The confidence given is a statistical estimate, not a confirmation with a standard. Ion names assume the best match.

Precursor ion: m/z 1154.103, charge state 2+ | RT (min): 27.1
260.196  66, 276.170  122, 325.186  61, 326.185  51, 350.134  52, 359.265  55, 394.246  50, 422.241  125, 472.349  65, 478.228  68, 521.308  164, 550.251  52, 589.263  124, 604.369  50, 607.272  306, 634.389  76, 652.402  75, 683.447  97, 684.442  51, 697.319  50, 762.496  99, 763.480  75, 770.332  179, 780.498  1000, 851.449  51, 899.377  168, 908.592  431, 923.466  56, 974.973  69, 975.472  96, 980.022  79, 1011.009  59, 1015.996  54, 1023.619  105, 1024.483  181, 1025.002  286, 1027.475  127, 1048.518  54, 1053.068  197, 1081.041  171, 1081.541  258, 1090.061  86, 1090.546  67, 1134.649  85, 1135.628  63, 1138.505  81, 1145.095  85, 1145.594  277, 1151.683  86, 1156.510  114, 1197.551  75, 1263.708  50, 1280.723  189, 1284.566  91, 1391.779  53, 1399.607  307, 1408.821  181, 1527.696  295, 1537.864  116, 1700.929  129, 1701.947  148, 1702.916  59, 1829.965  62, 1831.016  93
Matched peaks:
* 260.20 = y2 +LK
* 359.27 = y3 +V
* 472.35 = y4 +L
* 683.45 = y6 +PN
* 780.50 = y7 +P
* 908.59 = y8 +K
* 1023.62 = y9 +D
* 1151.68 = y10 +Q
* 1280.72 = y11 +E
* 1408.82 = y12 +K
* 1537.86 = y13 +E
* 1700.93 = y14 +Y
* 1829.97 = y15 +E
* 1053.07 = y17²⁺ +FK
* 350.13 = b3 +SDF
* 478.23 = b4 +K
* 607.27 = b5 +E
* 770.33 = b6 +Y
* 899.38 = b7 +E
* 1027.48 = b8 +K
* 1156.51 = b9 +E
* 1284.57 = b10 +Q
* 1399.61 = b11 +D
* 1527.70 = b12 +K
* 974.97 = b16²⁺
* 1081.04 = b18²⁺ +VL
* 763.48 = y7-NH3
* 1134.65 = y10-NH3
* 1263.71 = y11-NH3
* 1391.78 = y12-NH3
* 589.26 = b5-H2O
* 1138.51 = b9-H2O
* 1016.00 = b17-NH3²⁺
* 1145.10 = parent-H2O²⁺
* 1145.59 = parent-NH3²⁺
* 276.17 = FK internal
* 325.19 = PNL internal
* 422.24 = PPNL internal
* 521.31 = PPNLV internal
* 550.25 = KEYE internal
* 634.39 = PPNLVL internal
* 975.47 = b16²⁺+i
* 1081.54 = b18²⁺+i
* 1701.95 = y14+i
Shortlist:
- SDFKEYEKEQDKPPNLVLK - 0.99
Modified residues: none | Chemical formula: C104H163N25O34 | Theoretical neutral mass: 2306.1794 Da | Share of listed intensity explained: 80% | Backbone bonds with an ion: 16 of 18 | Protein match: Peptidyl-prolyl cis-trans isomerase-like 4 (PPIL4, Q8WUA2) | Residues whose order the peaks leave open: S1-D2, P14-N15

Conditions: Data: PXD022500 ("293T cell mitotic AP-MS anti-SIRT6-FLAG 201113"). Organism(s): Homo sapiens. Sample conditions: strain: HEK293T; material: cells; treatment: paclitaxel (mitotic arrest); time: mitosis; medium: DMEM with 10% fetal bovine serum; extract: anti-FLAG immunoprecipitation, in-gel digest. Proteins were subjected to digestion with trypsin. MS/MS on Q Exactive HF, fragmentation by HCD.